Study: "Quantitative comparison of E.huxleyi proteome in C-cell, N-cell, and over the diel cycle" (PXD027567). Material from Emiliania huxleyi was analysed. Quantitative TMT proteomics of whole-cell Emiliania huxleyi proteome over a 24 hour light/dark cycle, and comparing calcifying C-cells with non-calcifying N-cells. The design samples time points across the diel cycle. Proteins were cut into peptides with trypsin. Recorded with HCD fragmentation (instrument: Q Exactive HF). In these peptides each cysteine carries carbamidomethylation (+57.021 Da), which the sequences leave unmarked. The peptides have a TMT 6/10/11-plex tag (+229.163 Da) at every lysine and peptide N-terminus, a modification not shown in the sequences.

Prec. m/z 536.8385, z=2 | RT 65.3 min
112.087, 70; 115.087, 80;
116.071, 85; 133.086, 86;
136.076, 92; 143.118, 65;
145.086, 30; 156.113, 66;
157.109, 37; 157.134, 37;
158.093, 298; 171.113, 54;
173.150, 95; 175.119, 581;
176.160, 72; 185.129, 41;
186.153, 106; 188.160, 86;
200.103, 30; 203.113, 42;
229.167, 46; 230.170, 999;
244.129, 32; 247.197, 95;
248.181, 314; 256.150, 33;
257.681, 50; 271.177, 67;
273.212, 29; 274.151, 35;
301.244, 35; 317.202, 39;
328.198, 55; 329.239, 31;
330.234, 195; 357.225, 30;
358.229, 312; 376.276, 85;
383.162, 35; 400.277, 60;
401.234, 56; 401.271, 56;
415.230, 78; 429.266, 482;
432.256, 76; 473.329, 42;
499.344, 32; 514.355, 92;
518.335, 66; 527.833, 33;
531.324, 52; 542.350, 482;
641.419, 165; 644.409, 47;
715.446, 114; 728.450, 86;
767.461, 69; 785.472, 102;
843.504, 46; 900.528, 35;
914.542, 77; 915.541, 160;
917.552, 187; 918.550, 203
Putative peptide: QAIVSGLR (0.99)
Modified residues: only the fixed ones; Theoretical neutral mass: 1071.6603 Da; Error: +2.0 ppm; Cleavages seen: 7 of 7; Observed mass: 1071.662 Da; Residues whose order the peaks leave open: none
Labelled peaks:
y1: 175.119
y4: 432.256
y5: 531.324
y6: 644.409
y7: 715.446
b1: 358.229
b2: 429.266
b3: 542.350
b4: 641.419
b5: 728.450
b6: 785.472
y1-H2O: 157.109
y1-NH3: 158.093
y2-NH3: 271.177
y3-NH3: 328.198
y4-NH3: 415.230
b6-H2O: 767.461
a1: 330.234
a2: 401.271
a3: 514.355
parent-H2O^2: 527.833
int GL-CO: 143.118
int AI-CO: 157.134
int GL: 171.113
int AI: 185.129
int VSG: 244.129
Imm-R-NH3: 112.087
cleaved tag: 230.170